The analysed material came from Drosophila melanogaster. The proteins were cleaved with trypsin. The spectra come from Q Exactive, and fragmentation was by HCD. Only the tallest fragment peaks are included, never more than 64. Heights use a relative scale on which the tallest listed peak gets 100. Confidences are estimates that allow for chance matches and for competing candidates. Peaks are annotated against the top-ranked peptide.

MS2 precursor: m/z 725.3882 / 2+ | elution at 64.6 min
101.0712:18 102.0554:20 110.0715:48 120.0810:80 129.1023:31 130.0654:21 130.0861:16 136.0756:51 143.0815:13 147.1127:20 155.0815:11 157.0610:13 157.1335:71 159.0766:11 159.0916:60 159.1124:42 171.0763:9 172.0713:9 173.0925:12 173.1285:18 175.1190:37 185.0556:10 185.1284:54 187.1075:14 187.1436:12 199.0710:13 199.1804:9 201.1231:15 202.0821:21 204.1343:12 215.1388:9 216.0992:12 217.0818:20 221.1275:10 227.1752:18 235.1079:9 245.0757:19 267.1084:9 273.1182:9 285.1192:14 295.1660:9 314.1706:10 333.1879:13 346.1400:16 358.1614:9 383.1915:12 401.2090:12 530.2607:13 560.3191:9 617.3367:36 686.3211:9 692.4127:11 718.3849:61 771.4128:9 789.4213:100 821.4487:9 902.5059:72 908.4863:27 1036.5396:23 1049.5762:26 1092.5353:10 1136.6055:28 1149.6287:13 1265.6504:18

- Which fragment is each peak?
  y1 = 175.1190; y3 = 333.1879; y5 = 560.3191; y6 = 617.3367; y7 = 718.3849; y8 = 789.4213; y9 = 902.5059; y10 = 1049.5762; y11 = 1136.6055; y12 = 1265.6504; b2 = 185.1284; b3 = 314.1706; y8-H2O = 771.4128; b4-H2O = 383.1915; b5-H2O = 530.2607; a2 = 157.1335; internal-AT-H2O = 155.0815; internal-TG = 159.0766; internal-GN = 172.0713; internal-AT = 173.0925; internal-ES-H2O = 199.0710; internal-ES = 217.0818; internal-SF = 235.1079; internal-TGN = 273.1182; imm(E) = 102.0554; imm(F) = 120.0810

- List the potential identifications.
  AIESFLATGNIASR - high, 99%

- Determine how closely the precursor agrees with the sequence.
  Error -0.3 ppm vs. calculated m/z 725.3884.

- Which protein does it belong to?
  DNA-directed RNA polymerase I subunit RPA2 (Polr1B, P20028), residues 429 to 442.

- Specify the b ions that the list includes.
  b2 and b3.

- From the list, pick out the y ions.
  y1, y3, y5, y6, y7, y8, y9, y10, y11 and y12.